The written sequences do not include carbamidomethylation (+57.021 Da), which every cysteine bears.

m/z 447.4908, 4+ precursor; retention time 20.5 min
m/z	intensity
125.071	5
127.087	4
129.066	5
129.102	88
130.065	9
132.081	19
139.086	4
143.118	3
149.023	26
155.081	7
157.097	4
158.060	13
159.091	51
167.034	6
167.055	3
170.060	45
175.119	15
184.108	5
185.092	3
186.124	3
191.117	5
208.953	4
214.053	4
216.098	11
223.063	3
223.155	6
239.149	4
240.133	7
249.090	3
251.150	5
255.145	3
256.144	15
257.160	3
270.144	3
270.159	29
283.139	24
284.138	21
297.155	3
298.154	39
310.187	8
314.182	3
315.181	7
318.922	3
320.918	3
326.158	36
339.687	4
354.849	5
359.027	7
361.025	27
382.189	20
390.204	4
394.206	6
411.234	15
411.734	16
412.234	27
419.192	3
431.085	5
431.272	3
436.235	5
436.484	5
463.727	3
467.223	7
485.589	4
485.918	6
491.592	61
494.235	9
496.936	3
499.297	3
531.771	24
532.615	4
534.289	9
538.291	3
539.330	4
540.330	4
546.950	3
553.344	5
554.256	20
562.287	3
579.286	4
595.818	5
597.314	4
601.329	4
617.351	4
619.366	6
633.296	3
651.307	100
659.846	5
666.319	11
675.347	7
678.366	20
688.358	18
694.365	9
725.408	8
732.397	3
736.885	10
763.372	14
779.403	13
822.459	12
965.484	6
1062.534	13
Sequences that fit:
* WKPGQKPWKPSYER (confidence 99%)
Molecular formula: C85H123N23O20; Theoretical neutral mass: 1785.9315 Da; Bonds covered: 12 of 13; From protein: NK-tumor recognition protein (NKTR, P30414); Precursor neutral mass: 1785.934 Da
Peak identities:
ion	m/z
int(PG-CO)	127.087
int(PG)	155.081
int(PS-CO)	157.097
immonium W	159.091
y1	175.119
int(PS)	185.092
int(PW-CO)	256.144
int(QK)	257.160
int(PGQ)	283.139
int(PW)	284.138
b2-NH3	298.154
int(GQK)	314.182
b2	315.181
y5^2	326.158
y8^3	354.849
y6^2	390.204
int(KPGQ)	411.234
b7^2	411.734
b3	412.234
y3	467.223
y12^3	491.592
y8^2	531.771
y13^3	534.289
int(KPWK)	540.330
y4	554.256
y9^2	595.818
b5	597.314
b10^2	617.351
y5-H2O	633.296
y5	651.307
y10^2	659.846
y11^2	688.358
int(PGQKPW)	694.365
b6	725.408
y12^2	736.885
y6	779.403
b7	822.459
y7	965.484
y8	1062.534

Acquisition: The sample material stems from Homo sapiens. Experimental condition: strain: HEK293T; material: cells. Proteins were digested with trypsin. Tandem mass spectra were obtained by HCD.